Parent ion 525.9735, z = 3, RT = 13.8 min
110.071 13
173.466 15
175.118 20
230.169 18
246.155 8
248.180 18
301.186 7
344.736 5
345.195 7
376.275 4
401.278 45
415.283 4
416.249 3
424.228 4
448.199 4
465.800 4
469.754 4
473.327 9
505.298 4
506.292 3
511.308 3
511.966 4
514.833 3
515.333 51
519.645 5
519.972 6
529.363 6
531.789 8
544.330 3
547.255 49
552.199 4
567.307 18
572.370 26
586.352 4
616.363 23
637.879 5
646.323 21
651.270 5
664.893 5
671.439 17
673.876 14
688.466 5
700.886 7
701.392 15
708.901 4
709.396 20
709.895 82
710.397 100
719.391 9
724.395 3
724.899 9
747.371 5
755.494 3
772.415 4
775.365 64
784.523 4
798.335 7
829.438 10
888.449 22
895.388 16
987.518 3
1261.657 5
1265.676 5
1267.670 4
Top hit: (tmt)-DSDVEIVGK(tmt)R - high, 99%
Modified residues: a TMT 6/10/11-plex tag on the N-terminus and a TMT 6/10/11-plex tag on K9
Molecular formula: C62[13C]8H120N16[15N]2O22
Theoretical neutral mass: 1574.9034 Da
Precursor error: -3.0 ppm
Species: Chaetomium thermophilum
Peak labels: y1 175.118, y4 688.466, y4^2 344.736, y5^2 401.278, y6^2 465.800, y7^2 515.333, y9^2 616.363, b1 345.195, b3 547.255, b4 646.323, b5 775.365, b6 888.449, b7 987.518, y3-NH3 572.370, y4-NH3 671.439, y5-NH3 784.523, a5 747.371, precursor-H2O^3 519.972, int GK(tmt) 415.283, intact tag 230.169

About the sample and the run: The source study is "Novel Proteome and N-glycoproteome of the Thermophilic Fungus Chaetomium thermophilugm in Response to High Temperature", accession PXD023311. Taxon: Thermochaetoides thermophila. Proteolytic enzyme: trypsin. Mass spectrometer: Q Exactive Plus. Fragmentation method: HCD.